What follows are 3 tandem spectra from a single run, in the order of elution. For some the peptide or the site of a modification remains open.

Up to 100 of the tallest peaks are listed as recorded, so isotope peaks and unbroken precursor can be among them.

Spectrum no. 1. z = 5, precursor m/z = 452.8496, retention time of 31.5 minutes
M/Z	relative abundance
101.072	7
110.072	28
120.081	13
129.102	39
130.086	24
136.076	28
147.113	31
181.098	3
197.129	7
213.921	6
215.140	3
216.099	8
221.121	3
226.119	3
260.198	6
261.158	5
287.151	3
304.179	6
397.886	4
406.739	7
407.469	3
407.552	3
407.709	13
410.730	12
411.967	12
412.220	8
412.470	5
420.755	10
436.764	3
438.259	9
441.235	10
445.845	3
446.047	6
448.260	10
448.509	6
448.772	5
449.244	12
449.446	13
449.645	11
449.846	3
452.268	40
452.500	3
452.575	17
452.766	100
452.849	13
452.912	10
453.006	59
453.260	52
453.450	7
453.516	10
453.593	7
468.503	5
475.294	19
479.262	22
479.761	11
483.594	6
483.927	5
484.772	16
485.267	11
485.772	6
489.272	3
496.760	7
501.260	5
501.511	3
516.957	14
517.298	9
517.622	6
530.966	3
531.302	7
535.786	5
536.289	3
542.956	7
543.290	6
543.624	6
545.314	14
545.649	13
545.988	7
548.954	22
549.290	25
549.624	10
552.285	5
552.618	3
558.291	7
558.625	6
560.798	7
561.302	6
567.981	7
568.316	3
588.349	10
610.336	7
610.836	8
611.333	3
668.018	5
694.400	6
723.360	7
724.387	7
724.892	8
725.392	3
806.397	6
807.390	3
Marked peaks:
imm Q 101.072
imm H 110.072
imm F 120.081
y1-H2O 129.102
y1-NH3 130.086
y1 147.113
b3 2+ 221.121
y2 260.198
b2-NH3 287.151
b2 304.179
y7 2+ 406.739
y10 3+ 407.552
b7 2+ 407.709
b3 441.235
precursor-H2O 5+ 449.244
precursor-NH3 5+ 449.446
precursor-NH3 5+ iso1 449.645
precursor-NH3 5+ iso2 449.846
precursor 5+ 452.849
y4 475.294
b12 3+ 483.594
b12 3+ iso1 483.927
y14 3+ 530.966
b14 3+ 558.291
b14 3+ iso1 558.625
y10 2+ 610.836
y10 2+ iso1 611.333
b12 2+ 724.892
b12 2+ iso1 725.392
Peptide: FRHTQGSLLHRDSHITNLK, 99%

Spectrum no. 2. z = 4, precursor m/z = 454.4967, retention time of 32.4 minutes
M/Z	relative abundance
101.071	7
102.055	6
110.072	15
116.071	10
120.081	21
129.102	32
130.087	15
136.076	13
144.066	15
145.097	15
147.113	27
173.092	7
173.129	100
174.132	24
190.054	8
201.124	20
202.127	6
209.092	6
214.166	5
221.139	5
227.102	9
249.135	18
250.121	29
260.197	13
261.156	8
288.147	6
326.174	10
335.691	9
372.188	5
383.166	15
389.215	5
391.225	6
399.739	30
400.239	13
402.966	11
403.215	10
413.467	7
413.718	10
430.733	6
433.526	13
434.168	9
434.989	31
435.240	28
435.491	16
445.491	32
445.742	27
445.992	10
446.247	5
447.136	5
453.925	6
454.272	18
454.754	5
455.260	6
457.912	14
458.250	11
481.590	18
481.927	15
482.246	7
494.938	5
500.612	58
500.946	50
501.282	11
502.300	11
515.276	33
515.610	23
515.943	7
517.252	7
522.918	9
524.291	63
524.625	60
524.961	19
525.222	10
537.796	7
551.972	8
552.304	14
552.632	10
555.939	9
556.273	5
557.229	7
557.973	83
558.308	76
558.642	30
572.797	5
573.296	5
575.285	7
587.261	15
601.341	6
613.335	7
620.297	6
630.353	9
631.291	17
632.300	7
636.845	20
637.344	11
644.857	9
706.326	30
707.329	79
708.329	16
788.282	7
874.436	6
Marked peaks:
imm E 102.055
a1 116.071
imm F 120.081
y1-H2O 129.102
y1-NH3 130.087
b1 144.066
y1 147.113
b2-H2O 227.102
y8-NH3 2+ 391.225
y8 2+ 399.739
y8 2+ iso1 400.239
y14 3+ 500.612
y14 3+ iso1 500.946
y14 3+ iso2 501.282
y15 3+ 524.291
y15 3+ iso1 524.625
y15 3+ iso2 524.961
y10 2+ 537.796
y16 3+ 557.973
y16 3+ iso1 558.308
y16 3+ iso2 558.642
y12 2+ 636.845
y12 2+ iso1 637.344
Peptide: (ac)-TTAARPTFEPARGGRGK, 99%

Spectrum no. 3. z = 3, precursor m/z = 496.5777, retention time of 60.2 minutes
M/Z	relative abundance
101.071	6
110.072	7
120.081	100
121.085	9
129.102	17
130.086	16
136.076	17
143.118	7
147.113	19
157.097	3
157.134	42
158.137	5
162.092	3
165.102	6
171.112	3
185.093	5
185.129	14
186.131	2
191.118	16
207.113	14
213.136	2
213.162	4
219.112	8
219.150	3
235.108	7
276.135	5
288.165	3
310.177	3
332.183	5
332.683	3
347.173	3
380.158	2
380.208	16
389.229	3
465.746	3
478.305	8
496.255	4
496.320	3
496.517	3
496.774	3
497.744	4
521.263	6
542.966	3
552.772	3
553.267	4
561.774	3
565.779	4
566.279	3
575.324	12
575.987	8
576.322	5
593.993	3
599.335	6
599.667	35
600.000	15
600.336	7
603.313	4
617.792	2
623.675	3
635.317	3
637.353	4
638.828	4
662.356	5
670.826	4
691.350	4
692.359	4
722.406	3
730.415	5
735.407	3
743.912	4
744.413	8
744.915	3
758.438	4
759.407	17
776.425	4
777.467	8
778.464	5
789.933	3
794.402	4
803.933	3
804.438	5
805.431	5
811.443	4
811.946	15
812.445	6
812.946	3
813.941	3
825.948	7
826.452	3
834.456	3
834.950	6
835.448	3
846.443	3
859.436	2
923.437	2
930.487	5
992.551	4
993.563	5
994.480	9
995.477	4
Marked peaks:
imm Q 101.071
imm F 120.081
imm F iso1 121.085
y1-H2O 129.102
y1-NH3 130.086
y1 147.113
a2 191.118
b2 219.112
internal-AFQ 347.173
y9-H2O 2+ 552.772
y9-NH3 2+ 553.267
y9 2+ 561.774
y11-CH4SO 2+ 638.828
y11 2+ 670.826
y6 794.402
y7 923.437
y8-CH4SO 930.487
y8 994.480
y8 iso1 995.477
Peptide: FAFQAEVNRMM(ox)K, 55%; FAFQAEVNRM(ox)MK, 45%

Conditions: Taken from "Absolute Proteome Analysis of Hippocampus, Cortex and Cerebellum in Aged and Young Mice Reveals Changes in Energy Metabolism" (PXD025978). The sample originates from Mus musculus. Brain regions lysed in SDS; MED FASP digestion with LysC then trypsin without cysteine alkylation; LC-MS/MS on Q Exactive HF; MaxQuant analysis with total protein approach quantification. Recorded for this sample: strain: C57BL/10J; extract: SDS lysate, MED FASP LysC and trypsin digest. Protein cleavage by trypsin. The mass spectrometer used was Q Exactive HF, with HCD as the fragmentation method.